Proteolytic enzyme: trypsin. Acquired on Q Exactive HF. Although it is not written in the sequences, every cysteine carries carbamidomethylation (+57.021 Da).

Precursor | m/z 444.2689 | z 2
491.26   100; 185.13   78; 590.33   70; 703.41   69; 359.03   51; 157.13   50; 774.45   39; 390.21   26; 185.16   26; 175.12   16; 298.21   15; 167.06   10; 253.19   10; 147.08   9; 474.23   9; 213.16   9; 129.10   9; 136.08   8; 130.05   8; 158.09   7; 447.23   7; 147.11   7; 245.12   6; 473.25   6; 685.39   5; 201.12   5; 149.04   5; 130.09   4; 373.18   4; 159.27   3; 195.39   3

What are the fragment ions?
175.12 (y1 +R) | 390.21 (y4 +GAS) | 491.26 (y5 +T) | 590.33 (y6 +V) | 703.41 (y7 +L) | 774.45 (y8 +A) | 185.13 (b2 +IA) | 298.21 (b3 +L) | 158.09 (y1-NH3) | 245.12 (y2-NH3) | 373.18 (y4-NH3) | 473.25 (y5-H2O) | 474.23 (y5-NH3) | 685.39 (y7-H2O) | 157.13 (a2) | 185.16 (LV-CO internal) | 201.12 (VT internal) | 213.16 (LV internal)

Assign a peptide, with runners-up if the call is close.
IALVTGASR (firm, 99%)

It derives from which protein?
3-oxoacyl-[acyl-carrier-protein] reductase FabG (fabG, P0AEK2, Escherichia coli), residues 7 to 15.

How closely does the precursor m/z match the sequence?
A theoretical m/z of 444.2691 puts the error at -0.4 ppm.

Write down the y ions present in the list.
y1, y4, y5, y6, y7 and y8.